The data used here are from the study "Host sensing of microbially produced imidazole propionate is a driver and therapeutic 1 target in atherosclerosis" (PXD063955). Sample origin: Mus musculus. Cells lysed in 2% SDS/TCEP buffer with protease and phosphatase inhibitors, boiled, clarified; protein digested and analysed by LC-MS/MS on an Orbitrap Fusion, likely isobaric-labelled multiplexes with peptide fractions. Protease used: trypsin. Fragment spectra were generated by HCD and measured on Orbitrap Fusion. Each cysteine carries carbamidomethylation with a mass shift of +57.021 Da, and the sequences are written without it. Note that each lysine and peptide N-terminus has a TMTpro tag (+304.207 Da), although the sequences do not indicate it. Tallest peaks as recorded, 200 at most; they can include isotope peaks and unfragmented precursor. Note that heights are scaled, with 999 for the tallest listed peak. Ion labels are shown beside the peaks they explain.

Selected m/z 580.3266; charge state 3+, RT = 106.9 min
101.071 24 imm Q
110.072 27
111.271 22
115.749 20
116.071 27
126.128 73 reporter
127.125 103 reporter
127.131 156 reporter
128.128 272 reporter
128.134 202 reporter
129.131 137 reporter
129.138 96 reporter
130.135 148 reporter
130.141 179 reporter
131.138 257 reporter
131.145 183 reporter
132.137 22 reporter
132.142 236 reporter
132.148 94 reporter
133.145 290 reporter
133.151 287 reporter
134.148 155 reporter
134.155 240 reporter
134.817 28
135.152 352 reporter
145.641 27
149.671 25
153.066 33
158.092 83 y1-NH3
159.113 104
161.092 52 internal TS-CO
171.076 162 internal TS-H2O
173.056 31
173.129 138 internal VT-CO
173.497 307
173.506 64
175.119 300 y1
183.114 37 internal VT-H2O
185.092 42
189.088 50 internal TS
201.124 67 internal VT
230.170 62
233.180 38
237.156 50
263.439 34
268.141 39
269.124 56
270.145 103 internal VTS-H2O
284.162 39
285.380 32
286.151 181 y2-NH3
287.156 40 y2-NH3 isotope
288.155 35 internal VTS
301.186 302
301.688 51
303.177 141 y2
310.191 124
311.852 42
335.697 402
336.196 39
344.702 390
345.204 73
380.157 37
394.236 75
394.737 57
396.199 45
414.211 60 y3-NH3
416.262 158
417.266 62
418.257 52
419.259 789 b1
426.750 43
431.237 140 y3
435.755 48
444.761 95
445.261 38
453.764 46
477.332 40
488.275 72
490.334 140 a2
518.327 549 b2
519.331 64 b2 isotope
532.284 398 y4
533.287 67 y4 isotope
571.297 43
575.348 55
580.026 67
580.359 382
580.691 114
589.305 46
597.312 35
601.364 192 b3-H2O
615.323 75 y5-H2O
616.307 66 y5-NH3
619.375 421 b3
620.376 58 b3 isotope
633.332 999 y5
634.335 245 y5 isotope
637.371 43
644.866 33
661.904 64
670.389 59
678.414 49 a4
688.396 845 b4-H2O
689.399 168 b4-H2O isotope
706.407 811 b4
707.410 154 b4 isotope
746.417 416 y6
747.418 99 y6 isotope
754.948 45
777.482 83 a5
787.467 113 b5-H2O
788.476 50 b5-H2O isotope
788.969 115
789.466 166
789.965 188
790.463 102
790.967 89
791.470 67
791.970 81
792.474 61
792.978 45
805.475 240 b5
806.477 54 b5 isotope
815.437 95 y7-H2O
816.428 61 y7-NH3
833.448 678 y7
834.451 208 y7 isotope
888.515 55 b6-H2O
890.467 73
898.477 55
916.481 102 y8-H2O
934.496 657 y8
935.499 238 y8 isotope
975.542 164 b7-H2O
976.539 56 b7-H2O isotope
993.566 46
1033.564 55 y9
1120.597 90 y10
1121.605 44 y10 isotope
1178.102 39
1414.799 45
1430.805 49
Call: NVTSVTSLTTQQR, 0.99
Modifications: only the fixed ones
Explained intensity: 72%
Bonds covered: 12 of 12
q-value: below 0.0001
Protein match: Myb-binding protein 1A (Mybbp1a, Q7TPV4)
Protein's organism: Mus musculus
Residues the ladder does not order: none